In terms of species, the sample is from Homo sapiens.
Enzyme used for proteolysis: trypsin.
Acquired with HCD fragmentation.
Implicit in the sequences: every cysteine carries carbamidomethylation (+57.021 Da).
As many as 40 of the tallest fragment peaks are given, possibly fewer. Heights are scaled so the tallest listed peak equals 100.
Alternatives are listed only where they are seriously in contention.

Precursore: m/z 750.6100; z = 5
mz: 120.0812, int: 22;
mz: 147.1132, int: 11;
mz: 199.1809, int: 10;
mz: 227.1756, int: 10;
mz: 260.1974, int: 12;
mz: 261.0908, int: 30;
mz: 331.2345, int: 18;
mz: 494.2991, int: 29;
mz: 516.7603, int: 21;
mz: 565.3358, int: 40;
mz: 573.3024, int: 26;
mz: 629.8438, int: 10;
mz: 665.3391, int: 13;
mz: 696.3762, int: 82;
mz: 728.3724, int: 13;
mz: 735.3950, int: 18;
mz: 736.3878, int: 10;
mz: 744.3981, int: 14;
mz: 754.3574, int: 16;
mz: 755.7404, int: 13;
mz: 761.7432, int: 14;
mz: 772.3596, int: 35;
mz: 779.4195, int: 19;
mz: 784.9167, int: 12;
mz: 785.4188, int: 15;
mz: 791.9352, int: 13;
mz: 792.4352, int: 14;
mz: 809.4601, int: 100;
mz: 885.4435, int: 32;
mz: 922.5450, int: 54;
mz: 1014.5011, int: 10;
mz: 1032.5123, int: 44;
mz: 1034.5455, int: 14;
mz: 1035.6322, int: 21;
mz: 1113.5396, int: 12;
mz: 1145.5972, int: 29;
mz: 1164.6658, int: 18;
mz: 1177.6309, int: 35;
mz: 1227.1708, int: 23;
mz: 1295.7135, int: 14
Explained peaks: 120.0812 imm(F), 147.1132 y1+, 199.1809 internal-II-CO, 227.1756 internal-II, 260.1974 y2+, 261.0908 internal-ME, 331.2345 y3+, 494.2991 y4+, 516.7603 b9++, 565.3358 y5+, 573.3024 b10++, 629.8438 b11++, 696.3762 y6+, 735.3950 b13-H2O++, 744.3981 b13++, 761.7432 b20+++, 772.3596 b7+, 785.4188 b21+++, 791.9352 b14-H2O++, 792.4352 y7-NH3+, 809.4601 y7+, 885.4435 b8+, 922.5450 y8+, 1014.5011 b9-H2O+, 1032.5123 b9+, 1035.6322 y9+, 1145.5972 b10+, 1164.6658 y10+, 1177.6309 b21++, 1227.1708 b22++, 1295.7135 y11+
Candidate sequences: {"ESVRGQDIFIIQTIPRDVNTAVMELLIMAYALK via the M+1 peak": 0.90}
Mods: none
Calculated monoisotopic mass: 3747.0103 Da
Cleavages seen: 19 of 32
Protein: Phosphoribosyl pyrophosphate synthase-associated protein 1 (PRPSAP1, Q14558)
Residues: 53-85
Neutral mass: 3748.014 Da (M+1 peak)
Stretches of unproven order: E1-D7, Q12-T13, I14-T20